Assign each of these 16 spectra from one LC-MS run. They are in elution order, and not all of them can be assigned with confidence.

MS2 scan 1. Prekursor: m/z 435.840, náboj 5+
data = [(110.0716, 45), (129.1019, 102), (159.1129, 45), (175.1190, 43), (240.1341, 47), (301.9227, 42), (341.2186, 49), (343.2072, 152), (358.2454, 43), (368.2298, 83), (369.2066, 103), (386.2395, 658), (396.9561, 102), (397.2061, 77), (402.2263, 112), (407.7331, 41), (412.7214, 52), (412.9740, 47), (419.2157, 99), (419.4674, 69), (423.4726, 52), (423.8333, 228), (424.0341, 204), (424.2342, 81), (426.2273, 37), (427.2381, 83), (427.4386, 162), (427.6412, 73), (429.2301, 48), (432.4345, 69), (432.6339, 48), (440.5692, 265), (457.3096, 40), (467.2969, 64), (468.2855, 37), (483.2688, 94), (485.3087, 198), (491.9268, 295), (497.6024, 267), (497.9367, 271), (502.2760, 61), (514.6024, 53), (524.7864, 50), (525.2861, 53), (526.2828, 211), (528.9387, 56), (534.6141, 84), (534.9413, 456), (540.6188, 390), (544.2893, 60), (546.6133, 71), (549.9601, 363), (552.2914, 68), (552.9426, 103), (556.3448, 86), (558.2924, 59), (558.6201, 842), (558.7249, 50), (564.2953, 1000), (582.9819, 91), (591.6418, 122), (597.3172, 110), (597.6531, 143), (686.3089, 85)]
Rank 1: KGTVVAEK(carb)DRPHEGTRPVR
Posterior probability: 0.80
Measured neutral mass: 2174.164 Da
Peak labels: 110.0716 imm H | 175.1190 y1 | 343.2072 y6^2+ | 358.2454 a4 | 368.2298 b4-H2O | 386.2395 b4 | 402.2263 y10^3+ | 407.7331 y7^2+ | 432.4345 precursor-NH3^5+ | 432.6339 precursor-NH3^5+ isotope | 440.5692 y11^3+ | 457.3096 a5 | 467.2969 b5-H2O | 468.2855 b5-NH3 | 485.3087 b5 | 524.7864 y9^2+ | 525.2861 y9^2+ isotope | 540.6188 y13^3+ | 556.3448 b6 | 564.2953 y14^3+ | 597.3172 y15^3+ | 597.6531 y15^3+ isotope

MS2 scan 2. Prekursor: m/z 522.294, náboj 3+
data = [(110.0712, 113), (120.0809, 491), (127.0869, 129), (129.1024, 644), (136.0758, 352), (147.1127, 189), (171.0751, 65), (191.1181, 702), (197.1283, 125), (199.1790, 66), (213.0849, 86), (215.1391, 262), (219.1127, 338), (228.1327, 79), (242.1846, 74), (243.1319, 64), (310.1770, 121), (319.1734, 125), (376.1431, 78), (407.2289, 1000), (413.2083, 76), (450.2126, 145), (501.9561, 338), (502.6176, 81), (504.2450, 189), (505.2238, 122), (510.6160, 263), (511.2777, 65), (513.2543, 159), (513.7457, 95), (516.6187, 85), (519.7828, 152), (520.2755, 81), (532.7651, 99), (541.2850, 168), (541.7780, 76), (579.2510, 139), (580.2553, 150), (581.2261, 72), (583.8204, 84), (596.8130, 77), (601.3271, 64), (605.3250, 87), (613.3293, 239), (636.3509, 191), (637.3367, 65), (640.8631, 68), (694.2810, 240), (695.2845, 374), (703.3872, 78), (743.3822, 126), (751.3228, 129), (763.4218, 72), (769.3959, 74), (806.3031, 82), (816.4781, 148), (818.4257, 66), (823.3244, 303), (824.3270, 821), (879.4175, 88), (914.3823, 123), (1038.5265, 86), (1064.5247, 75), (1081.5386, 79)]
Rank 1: EIIKPAEK(carb)SLHEK
Posterior probability: 0.85
Chemical formula: C69H117N19O22; Theoretical neutral mass: 1563.8621 Da; Organism: Homo sapiens; Measured neutral mass: 1563.860 Da; Residues whose order the peaks leave open: E1-I2, P5-K8, S9-L10, H11-E12
Peak labels: 110.0712 imm H | 129.1024 y1-H2O | 147.1127 y1 | 215.1391 a2 | 243.1319 b2 | 413.2083 y3 | 511.2777 b9-H2O^2+ | 516.6187 precursor-NH3^3+ | 532.7651 y9-NH3^2+ | 541.2850 y9^2+ | 596.8130 y10-NH3^2+ | 605.3250 y10^2+ | 613.3293 y5 | 636.3509 b11-H2O^2+ | 763.4218 b7-H2O | 1064.5247 y9-NH3

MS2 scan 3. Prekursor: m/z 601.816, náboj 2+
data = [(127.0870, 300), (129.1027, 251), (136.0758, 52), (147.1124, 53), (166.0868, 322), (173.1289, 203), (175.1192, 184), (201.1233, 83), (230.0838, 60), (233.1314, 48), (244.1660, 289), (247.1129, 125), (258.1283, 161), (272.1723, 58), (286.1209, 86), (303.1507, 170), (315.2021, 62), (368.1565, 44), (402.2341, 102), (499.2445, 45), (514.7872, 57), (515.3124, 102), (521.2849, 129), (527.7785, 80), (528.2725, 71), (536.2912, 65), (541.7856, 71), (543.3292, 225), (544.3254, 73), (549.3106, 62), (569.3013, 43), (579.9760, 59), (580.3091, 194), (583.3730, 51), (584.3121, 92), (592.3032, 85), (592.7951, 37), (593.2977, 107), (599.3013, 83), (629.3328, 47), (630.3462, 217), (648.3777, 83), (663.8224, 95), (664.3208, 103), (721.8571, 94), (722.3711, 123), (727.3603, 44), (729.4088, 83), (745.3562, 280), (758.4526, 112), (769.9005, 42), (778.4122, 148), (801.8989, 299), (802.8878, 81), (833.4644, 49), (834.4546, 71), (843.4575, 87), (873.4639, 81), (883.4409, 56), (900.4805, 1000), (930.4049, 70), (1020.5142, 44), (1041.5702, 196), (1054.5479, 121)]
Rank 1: MK(carb)GNVDISAPK
Posterior probability: 0.90
Chemical formula: C50H87N15O17S; Theoretical neutral mass: 1201.6125 Da; Organism: Homo sapiens; Measured neutral mass: 1201.617 Da; Residues whose order the peaks leave open: none
Peak labels: 129.1027 y1-H2O | 147.1124 y1 | 244.1660 y2 | 286.1209 b2-NH3 | 303.1507 b2 | 315.2021 y3 | 402.2341 y4 | 515.3124 y5 | 527.7785 y10-NH3^2+ | 536.2912 y10^2+ | 593.2977 precursor-NH3^2+ | 630.3462 y6 | 729.4088 y7 | 843.4575 y8 | 883.4409 y9-NH3 | 900.4805 y9 | 1054.5479 y10-NH3

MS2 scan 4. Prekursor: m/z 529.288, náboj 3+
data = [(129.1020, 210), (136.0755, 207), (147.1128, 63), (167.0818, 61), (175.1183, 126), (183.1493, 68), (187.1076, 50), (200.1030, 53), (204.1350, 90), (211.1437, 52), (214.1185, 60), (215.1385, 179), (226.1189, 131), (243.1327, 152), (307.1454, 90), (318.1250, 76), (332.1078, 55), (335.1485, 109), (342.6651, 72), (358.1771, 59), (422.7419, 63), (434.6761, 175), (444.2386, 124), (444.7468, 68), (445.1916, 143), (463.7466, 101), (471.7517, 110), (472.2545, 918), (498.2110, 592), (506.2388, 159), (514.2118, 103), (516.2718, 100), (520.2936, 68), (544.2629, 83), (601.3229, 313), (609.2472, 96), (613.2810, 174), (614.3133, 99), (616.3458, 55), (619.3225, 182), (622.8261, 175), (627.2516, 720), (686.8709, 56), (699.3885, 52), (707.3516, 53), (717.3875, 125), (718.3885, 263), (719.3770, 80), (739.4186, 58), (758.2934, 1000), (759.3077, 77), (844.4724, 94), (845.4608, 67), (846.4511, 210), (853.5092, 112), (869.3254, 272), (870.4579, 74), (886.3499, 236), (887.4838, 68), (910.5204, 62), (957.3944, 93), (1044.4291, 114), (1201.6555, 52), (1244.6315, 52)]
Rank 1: VNKPPYPK(carb)LGGNMK
Posterior probability: 0.35
Measured neutral mass: 1584.842 Da
Peak labels: 129.1020 y1-H2O | 136.0755 imm Y | 147.1128 y1 | 214.1185 b2 | 444.2386 y8^2+ | 506.2388 y5 | 614.3133 y11-NH3^2+ | 619.3225 y6 | 622.8261 y11^2+ | 686.8709 y12^2+ | 699.3885 b6 | 870.4579 y8-NH3 | 887.4838 y8 | 1244.6315 y11

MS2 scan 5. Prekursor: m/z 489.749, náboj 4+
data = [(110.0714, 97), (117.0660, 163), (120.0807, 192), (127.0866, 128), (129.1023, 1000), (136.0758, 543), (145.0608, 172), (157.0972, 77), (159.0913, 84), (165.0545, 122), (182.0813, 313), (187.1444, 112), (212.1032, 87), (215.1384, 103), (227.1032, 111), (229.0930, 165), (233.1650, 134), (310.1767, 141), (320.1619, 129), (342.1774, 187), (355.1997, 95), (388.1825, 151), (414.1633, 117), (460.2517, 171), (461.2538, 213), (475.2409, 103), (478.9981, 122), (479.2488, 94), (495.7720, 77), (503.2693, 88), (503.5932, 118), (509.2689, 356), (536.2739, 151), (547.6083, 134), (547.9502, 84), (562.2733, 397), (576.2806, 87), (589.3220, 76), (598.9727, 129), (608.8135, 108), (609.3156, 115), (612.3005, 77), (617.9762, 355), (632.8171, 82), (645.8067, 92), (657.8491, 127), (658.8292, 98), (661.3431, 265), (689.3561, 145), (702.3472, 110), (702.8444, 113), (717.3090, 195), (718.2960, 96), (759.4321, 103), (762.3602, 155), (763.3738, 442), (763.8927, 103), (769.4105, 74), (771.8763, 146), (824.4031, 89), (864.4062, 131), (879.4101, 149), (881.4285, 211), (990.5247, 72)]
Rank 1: SGK(carb)DPNHFRPAGLPEKY
Posterior probability: 0.55
Runners-up: (carb)-SGKDPNHFRPAGLPEKY [0.05]
The site of the modification is ambiguous.
Measured neutral mass: 1954.967 Da
Peak labels (first sequence): 110.0714 imm H | 117.0660 a2 | 120.0807 imm F | 136.0758 imm Y | 145.0608 b2 | 182.0813 y1 | 310.1767 y2 | 355.1997 PEK internal | 414.1633 b4-NH3 | 509.2689 y13^3+ | 536.2739 y4 | 547.6083 y14^3+ | 589.3220 y10^2+ | 645.8067 b12-NH3^2+ | 657.8491 y11^2+ | 689.3561 y6-NH3 | 702.3472 b13-NH3^2+ | 702.8444 b13-NH3^2+ isotope

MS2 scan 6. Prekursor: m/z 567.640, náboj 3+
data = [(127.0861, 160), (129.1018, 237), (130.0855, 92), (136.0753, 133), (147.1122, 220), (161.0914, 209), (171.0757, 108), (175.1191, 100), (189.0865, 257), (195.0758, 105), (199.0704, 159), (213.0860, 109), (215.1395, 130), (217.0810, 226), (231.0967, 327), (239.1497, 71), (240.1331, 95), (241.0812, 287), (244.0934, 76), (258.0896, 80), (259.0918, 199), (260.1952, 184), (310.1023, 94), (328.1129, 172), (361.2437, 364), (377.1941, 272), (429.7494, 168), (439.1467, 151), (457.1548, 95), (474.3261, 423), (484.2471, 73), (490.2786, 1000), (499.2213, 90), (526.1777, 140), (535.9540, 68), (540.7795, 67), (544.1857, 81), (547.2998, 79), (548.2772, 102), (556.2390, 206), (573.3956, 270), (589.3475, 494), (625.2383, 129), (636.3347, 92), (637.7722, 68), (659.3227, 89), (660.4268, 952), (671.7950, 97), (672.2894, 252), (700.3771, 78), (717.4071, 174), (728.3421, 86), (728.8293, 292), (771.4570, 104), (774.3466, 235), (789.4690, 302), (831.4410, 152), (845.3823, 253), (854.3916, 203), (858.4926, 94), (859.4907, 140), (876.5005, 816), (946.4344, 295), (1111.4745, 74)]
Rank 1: QKLEK(carb)AENQVLAMR
Posterior probability: 0.40
Runners-up: EEKHHRPGQQITLK [0.10]
Measured neutral mass: 1699.898 Da
Peak labels (first sequence): 175.1191 y1 | 239.1497 b2-H2O | 240.1331 b2-NH3 | 377.1941 y3 | 484.2471 b8-NH3^2+ | 490.2786 y4 | 548.2772 b9-NH3^2+ | 589.3475 y5 | 700.3771 y6-NH3 | 717.4071 y6 | 831.4410 y7

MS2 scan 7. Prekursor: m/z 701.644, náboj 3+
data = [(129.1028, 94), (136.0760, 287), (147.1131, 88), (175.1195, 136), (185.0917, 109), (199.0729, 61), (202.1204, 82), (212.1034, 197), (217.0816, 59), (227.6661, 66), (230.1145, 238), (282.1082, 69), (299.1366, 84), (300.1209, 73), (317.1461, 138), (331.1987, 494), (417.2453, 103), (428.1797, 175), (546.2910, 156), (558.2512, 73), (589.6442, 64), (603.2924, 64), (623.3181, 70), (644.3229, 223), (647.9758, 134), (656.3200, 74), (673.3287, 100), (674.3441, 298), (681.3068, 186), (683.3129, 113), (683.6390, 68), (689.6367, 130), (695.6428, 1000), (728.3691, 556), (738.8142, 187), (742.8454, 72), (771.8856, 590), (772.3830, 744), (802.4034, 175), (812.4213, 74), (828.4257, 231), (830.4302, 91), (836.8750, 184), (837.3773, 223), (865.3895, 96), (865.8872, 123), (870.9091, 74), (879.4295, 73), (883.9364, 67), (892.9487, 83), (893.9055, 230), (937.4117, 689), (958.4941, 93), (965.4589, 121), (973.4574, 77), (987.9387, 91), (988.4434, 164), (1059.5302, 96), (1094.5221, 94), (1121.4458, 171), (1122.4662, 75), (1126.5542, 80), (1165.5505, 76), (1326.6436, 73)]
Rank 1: QTSGGPVDASSEYQQELER with a sodium ion in place of a proton (+21.982 Da); the site is not settled
Posterior probability: 0.90
Organism: Homo sapiens; Measured neutral mass: 2101.910 Da
Peak labels: 136.0760 imm Y | 175.1195 y1 | 202.1204 a2 | 212.1034 b2-H2O | 230.1145 b2 | 299.1366 b3-H2O | 300.1209 b3-NH3 | 317.1461 b3 | 417.2453 y3 | 546.2910 y4 | 674.3441 y5 | 681.3068 y11^2+ | 695.6428 precursor-H2O^3+ | 738.8142 y12^2+ | 802.4034 y6 | 836.8750 y14^2+ | 837.3773 y14^2+ isotope | 865.3895 y15^2+ | 865.8872 y15^2+ isotope | 893.9055 y16^2+ | 937.4117 y17^2+ | 965.4589 y7 | 987.9387 y18^2+ | 988.4434 y18^2+ isotope | 1121.4458 b12-NH3

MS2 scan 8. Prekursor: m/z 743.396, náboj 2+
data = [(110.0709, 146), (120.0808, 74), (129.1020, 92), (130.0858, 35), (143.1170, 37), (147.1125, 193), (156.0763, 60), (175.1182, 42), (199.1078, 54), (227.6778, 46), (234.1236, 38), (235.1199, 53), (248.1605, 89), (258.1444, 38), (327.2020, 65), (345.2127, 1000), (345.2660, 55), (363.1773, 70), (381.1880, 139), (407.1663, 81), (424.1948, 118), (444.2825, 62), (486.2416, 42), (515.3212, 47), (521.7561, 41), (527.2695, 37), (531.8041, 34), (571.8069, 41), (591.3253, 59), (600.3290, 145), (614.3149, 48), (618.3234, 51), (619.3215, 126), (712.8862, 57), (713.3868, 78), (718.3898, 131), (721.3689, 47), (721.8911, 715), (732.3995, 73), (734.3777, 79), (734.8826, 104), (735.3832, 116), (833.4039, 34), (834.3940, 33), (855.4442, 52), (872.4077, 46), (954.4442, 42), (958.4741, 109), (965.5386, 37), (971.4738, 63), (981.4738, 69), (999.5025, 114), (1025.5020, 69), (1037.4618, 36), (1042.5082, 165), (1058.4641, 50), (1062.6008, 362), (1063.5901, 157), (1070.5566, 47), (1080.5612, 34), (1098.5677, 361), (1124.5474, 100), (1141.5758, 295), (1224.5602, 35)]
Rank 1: K(carb)DHPFGFVAVPTK
Posterior probability: 0.80
Measured neutral mass: 1484.777 Da
Peak labels: 110.0709 imm H | 120.0808 imm F | 129.1020 y1-H2O | 130.0858 y1-NH3 | 147.1125 y1 | 199.1078 PT internal | 235.1199 HP internal | 248.1605 y2 | 327.2020 y3-H2O | 345.2127 y3 | 363.1773 b6^2+ | 407.1663 b3-NH3 | 424.1948 b3 | 444.2825 y4 | 486.2416 b8^2+ | 515.3212 y5 | 521.7561 b9^2+ | 531.8041 y10^2+ | 591.3253 y11-H2O^2+ | 600.3290 y11^2+ | 619.3215 PFGFVA internal | 734.8826 precursor-NH3^2+ | 735.3832 precursor-NH3^2+ isotope | 872.4077 b7 | 954.4442 b8-NH3 | 965.5386 y9 | 971.4738 b8 | 1042.5082 b9 | 1062.6008 y10 | 1124.5474 b10-NH3 | 1141.5758 b10

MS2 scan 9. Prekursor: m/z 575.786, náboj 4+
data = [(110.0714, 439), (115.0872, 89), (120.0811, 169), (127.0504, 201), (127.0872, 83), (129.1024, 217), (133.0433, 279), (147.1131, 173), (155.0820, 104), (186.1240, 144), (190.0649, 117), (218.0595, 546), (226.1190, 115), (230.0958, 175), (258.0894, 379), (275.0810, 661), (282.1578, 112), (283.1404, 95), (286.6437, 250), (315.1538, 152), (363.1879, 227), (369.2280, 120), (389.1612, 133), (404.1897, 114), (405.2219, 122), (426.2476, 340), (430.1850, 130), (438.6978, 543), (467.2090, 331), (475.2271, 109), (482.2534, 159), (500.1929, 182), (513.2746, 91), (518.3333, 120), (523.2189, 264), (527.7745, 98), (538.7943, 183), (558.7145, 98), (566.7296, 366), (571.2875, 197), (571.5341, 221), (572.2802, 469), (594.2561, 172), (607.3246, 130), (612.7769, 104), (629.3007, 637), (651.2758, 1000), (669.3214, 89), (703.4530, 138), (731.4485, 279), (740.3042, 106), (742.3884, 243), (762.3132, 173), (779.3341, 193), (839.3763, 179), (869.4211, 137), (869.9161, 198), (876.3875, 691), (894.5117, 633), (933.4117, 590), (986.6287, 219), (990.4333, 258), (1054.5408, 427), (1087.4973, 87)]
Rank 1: C(pyrocam)EDRPVVFTHLLTADHGPPR
Posterior probability: 0.35
Measured neutral mass: 2299.115 Da
Peak labels: 110.0714 imm H | 120.0811 imm F | 282.1578 y5^2+ | 369.2280 y3 | 405.2219 y11^3+ | 426.2476 y4 | 482.2534 y9^2+ | 538.7943 y10^2+ | 571.2875 precursor-H2O^4+ | 571.5341 precursor-NH3^4+ | 607.3246 y11^2+ | 612.7769 b10^2+ | 669.3214 b11^2+ | 740.3042 b6 | 839.3763 b7 | 869.4211 b15^2+ | 869.9161 b15^2+ isotope | 1087.4973 b9

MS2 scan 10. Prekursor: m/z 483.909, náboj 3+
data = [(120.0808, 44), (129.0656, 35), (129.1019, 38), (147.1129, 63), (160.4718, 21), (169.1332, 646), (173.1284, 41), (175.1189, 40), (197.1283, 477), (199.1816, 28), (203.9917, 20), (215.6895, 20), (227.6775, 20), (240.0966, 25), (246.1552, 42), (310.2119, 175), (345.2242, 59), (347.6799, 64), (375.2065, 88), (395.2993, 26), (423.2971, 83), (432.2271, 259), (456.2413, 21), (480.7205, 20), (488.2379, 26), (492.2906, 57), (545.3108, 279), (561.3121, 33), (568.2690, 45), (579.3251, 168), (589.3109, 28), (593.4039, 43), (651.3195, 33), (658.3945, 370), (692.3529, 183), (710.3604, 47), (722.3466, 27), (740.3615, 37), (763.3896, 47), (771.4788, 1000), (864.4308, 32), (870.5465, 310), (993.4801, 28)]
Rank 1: unassigned
Measured neutral mass: 1448.705 Da

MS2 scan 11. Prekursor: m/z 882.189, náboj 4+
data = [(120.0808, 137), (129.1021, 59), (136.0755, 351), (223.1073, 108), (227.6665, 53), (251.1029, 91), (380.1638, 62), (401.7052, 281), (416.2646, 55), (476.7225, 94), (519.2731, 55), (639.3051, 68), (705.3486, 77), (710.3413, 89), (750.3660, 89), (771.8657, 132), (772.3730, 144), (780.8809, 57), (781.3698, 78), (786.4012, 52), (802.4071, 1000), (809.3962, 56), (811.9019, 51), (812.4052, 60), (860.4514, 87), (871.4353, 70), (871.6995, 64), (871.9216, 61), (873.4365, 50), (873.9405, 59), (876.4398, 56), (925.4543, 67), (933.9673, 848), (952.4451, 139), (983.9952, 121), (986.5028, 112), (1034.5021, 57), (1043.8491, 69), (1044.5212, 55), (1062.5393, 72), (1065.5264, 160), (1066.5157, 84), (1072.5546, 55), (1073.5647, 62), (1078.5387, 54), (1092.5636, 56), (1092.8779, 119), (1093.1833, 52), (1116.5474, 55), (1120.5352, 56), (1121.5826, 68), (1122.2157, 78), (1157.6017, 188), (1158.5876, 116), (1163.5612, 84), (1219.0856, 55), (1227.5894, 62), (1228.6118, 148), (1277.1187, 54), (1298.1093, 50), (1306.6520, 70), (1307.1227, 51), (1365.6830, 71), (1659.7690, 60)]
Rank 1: YSFK(carb)GPHLVQSDGTVPFWAHAGNAIPSSDQIR
Posterior probability: 0.85
Chemical formula: C159H233N45O47; Theoretical neutral mass: 3524.7226 Da; Organism: Homo sapiens; Measured neutral mass: 3524.727 Da; Residues whose order the peaks leave open: F3-K4, G5-L8, S11-D12, G13-T14, P16-F17, W18-A19, N23-I25, S27-D29, Q30-R32
Peak labels: 120.0808 imm F | 136.0755 imm Y | 223.1073 a2 | 251.1029 b2 | 380.1638 b3-H2O | 401.7052 y7^2+ | 416.2646 y3 | 639.3051 PFWAH internal | 705.3486 y6 | 710.3413 y14-NH3^2+ | 771.8657 b14-H2O^2+ | 772.3730 b14-NH3^2+ | 780.8809 b14^2+ | 802.4071 y7 | 809.3962 b22^3+ | 811.9019 y15^2+ | 812.4052 y15^2+ isotope | 876.4398 y16-H2O^2+ | 925.4543 y17-NH3^2+ | 933.9673 y17^2+ | 986.5028 y28^3+ | 1062.5393 y20^2+ | 1072.5546 b9 | 1073.5647 b9 isotope | 1092.5636 y30^3+ | 1121.5826 y31^3+ | 1157.6017 y11 | 1163.5612 y22^2+ | 1219.0856 y23-NH3^2+ | 1227.5894 y23^2+ | 1228.6118 y12 | 1277.1187 y24^2+ | 1365.6830 y13

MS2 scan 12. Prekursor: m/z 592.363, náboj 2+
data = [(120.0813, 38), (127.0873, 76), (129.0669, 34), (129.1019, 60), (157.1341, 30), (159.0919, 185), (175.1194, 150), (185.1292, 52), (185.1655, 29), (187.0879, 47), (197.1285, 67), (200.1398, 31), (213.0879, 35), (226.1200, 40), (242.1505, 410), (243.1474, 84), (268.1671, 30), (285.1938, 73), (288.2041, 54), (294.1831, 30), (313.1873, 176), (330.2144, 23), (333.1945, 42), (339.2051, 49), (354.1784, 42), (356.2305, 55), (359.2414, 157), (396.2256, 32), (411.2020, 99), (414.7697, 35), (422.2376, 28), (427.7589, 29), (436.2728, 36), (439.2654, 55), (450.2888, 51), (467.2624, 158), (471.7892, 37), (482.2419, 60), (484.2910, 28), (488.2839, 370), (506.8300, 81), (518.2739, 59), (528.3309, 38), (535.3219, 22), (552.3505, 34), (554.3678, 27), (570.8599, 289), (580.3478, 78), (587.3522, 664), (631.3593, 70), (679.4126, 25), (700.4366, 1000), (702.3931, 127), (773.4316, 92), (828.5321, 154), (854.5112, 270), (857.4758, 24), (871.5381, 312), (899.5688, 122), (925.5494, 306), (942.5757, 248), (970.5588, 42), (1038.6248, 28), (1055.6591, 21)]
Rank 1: GALAK(carb)LVEAIR
Posterior probability: 0.90
Chemical formula: C52H94N16O15; Theoretical neutral mass: 1182.7085 Da; Organism: Homo sapiens; Measured neutral mass: 1182.711 Da; Residues whose order the peaks leave open: G1-A2
Peak labels: 129.0669 b2 | 157.1341 AL-CO internal | 175.1194 y1 | 185.1292 AL internal | 242.1505 b3 | 243.1474 AK(carb) internal | 285.1938 a4 | 288.2041 y2 | 294.1831 y5^2+ | 313.1873 b4 | 356.2305 LAK(carb) internal | 359.2414 y3 | 427.7589 y7-NH3^2+ | 436.2728 y7^2+ | 467.2624 b5-NH3 | 471.7892 y8^2+ | 484.2910 b5 | 488.2839 y4 | 528.3309 y9^2+ | 580.3478 b6-NH3 | 587.3522 y5 | 679.4126 b7-NH3 | 700.4366 y6 | 854.5112 y7-NH3 | 871.5381 y7 | 925.5494 y8-NH3 | 942.5757 y8 | 1038.6248 y9-NH3 | 1055.6591 y9

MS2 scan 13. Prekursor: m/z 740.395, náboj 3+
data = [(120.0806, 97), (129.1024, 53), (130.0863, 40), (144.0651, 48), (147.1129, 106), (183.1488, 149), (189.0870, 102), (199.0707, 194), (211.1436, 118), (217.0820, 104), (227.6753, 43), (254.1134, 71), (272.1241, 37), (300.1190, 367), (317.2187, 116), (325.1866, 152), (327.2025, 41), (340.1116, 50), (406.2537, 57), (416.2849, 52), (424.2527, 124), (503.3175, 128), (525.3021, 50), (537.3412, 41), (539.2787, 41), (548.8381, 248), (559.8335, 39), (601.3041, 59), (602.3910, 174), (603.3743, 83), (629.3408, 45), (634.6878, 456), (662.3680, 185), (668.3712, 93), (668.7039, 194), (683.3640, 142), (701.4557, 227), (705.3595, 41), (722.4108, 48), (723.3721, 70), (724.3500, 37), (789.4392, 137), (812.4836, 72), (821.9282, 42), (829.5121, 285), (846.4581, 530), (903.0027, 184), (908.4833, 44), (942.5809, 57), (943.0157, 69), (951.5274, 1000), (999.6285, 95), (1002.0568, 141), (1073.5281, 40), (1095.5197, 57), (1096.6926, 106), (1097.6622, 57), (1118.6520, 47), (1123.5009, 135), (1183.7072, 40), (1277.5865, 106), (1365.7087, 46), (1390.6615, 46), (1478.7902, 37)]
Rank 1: no peptide assigned
Measured neutral mass: 2218.163 Da

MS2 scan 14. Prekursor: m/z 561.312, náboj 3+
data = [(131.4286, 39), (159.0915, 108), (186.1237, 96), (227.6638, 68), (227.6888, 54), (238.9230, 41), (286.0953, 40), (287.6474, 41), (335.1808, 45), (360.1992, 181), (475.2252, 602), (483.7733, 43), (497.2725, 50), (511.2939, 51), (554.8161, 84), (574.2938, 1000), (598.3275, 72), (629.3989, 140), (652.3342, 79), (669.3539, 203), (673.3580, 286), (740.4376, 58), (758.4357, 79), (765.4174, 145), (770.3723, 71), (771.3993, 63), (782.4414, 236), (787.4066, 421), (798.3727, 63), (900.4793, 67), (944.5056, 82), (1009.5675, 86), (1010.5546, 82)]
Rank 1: TPDLK(carb)ALLNVVDNAR
Posterior probability: 0.65
Runners-up: (carb)-TPDLKALLNVVDNAR [0.20]
The site of the modification is ambiguous.
Organism: Homo sapiens; Measured neutral mass: 1680.914 Da
Peak labels (first sequence): 287.6474 y5^2+ | 335.1808 b6^2+ | 360.1992 y3 | 475.2252 y4 | 497.2725 PDLK(carb) internal | 554.8161 b10^2+ | 574.2938 y5 | 598.3275 b5 | 652.3342 b6-NH3 | 669.3539 b6 | 673.3580 y6 | 765.4174 b7-NH3 | 770.3723 y7-NH3 | 782.4414 b7 | 787.4066 y7 | 900.4793 y8 | 1009.5675 b9

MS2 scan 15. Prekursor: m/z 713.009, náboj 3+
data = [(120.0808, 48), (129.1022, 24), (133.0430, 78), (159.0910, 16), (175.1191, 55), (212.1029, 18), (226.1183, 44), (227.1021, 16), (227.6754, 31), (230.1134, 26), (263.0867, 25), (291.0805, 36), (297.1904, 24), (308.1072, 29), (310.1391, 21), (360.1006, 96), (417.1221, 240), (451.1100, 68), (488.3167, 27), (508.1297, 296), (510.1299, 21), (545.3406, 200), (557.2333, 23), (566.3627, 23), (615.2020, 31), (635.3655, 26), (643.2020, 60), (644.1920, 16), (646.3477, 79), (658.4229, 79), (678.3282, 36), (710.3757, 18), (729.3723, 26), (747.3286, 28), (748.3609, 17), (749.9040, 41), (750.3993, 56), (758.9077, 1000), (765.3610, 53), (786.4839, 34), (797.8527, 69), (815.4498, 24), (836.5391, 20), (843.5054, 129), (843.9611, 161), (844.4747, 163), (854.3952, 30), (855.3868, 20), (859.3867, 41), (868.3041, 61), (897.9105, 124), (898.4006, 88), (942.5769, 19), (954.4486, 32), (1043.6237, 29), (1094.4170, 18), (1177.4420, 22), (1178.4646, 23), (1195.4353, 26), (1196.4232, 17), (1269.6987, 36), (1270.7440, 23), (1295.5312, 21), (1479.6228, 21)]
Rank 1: AGTLSITEFADMLSGNAGGFR + a sodium ion in place of a proton (+21.982 Da) (site open)
Posterior probability: 0.40
Measured neutral mass: 2136.005 Da
Peak labels: 120.0808 imm F | 175.1191 y1 | 212.1029 b3-H2O | 230.1134 b3 | 678.3282 y7 | 747.3286 y14^2+ | 765.3610 y8 | 797.8527 y15^2+ | 854.3952 y16^2+ | 897.9105 y17^2+ | 954.4486 y18^2+

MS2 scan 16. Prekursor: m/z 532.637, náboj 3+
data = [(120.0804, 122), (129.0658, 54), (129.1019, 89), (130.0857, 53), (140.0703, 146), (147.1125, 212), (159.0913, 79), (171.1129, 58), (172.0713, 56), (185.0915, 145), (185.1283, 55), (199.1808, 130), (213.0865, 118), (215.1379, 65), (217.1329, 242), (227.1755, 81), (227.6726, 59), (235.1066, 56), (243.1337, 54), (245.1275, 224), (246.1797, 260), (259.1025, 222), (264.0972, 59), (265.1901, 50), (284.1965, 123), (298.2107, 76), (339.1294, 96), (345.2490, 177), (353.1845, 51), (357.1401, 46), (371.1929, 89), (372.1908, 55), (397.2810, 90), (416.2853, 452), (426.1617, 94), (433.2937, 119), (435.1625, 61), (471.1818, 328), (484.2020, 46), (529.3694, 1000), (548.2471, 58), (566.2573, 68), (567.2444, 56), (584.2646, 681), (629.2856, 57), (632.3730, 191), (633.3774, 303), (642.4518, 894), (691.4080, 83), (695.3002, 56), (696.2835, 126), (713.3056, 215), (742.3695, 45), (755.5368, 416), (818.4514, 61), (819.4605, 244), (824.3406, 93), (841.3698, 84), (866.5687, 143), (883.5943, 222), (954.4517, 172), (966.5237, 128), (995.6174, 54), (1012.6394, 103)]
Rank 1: ET(-h2o)SGNLEQLLLAVVK
Posterior probability: 0.40
Runners-up: ETS(-h2o)GNLEQLLLAVVK [0.25]; E(-h2o)TSGNLEQLLLAVVK [0.20]
The site of the modification is ambiguous.
Organism: Homo sapiens; Measured neutral mass: 1594.889 Da
Peak labels (first sequence): 129.1019 y1-H2O | 130.0857 y1-NH3 | 147.1125 y1 | 171.1129 AV internal | 172.0713 GN internal | 185.0915 a2 | 185.1283 LA internal | 199.1808 LL-CO internal | 213.0865 b2 | 215.1379 LE-CO internal | 227.1755 LL internal | 243.1337 LE internal | 246.1797 y2 | 259.1025 SGN internal | 265.1901 y5^2+ | 284.1965 LAV internal | 298.2107 LLA internal | 339.1294 b4-H2O | 345.2490 y3 | 357.1401 b4 | 371.1929 LEQ internal | 397.2810 LLAV internal | 416.2853 y4 | 471.1818 b5 | 529.3694 y5 | 566.2573 b6-H2O | 567.2444 b6-NH3 | 584.2646 b6 | 642.4518 y6 | 695.3002 b7-H2O | 696.2835 b7-NH3 | 713.3056 b7 | 755.5368 y7 | 824.3406 b8-NH3 | 841.3698 b8 | 866.5687 y8-NH3 | 883.5943 y8 | 954.4517 b9 | 995.6174 y9-NH3 | 1012.6394 y9

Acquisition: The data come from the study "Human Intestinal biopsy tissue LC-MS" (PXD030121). The sample comes from Homo sapiens. Recorded for this sample: material: colon biopsy tissue; clinical group: severe ulcerative colitis; treatment: none (no infliximab history). Proteolysis was carried out with trypsin. The spectra come from Orbitrap Exploris 480, and fragmentation was by HCD.